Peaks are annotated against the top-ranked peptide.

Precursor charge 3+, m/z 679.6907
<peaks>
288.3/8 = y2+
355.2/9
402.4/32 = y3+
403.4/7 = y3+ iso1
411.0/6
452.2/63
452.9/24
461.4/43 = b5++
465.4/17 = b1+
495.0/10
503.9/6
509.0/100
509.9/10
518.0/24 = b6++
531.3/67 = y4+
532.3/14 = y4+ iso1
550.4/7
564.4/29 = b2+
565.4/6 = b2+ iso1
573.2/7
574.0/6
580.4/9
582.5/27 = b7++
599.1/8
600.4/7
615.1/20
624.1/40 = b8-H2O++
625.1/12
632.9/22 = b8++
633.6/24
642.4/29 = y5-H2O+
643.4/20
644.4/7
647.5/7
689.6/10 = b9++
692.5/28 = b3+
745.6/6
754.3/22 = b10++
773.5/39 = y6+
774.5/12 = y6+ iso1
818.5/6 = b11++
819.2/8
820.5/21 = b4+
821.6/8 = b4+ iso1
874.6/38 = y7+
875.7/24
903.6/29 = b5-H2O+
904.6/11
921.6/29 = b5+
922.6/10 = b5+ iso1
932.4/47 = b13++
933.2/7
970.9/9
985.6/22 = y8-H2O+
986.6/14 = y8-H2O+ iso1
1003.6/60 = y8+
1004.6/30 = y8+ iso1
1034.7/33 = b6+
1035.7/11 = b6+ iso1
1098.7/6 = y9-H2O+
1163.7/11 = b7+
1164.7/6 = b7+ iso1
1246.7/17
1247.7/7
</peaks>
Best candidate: (+304.21)-C(+57.02)VQQTIETIEENIR (firm, 99%)
Elemental formula: C78[13C]7H145N24[15N]O30S
Monoisotopic mass: 2036.0515 Da
Error: -0.6 ppm
Intensity explained: 65%
Cleavages seen: 13 of 13
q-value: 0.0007
Protein match: Endoplasmic reticulum aminopeptidase 1 (Erap1, Q9JJ22)
Measured neutral mass: 2036.050 Da

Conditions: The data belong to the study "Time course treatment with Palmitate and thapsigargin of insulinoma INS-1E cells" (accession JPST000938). The sample was sourced from Rattus rattus. Experimental condition: material: INS-1E insulinoma cells; strain: INS-1E. Proteolytic enzyme: trypsin. MS2 spectra: CID, acquired on LTQ Orbitrap Velos. Low-resolution MS/MS; allow 0.5 m/z on fragment masses.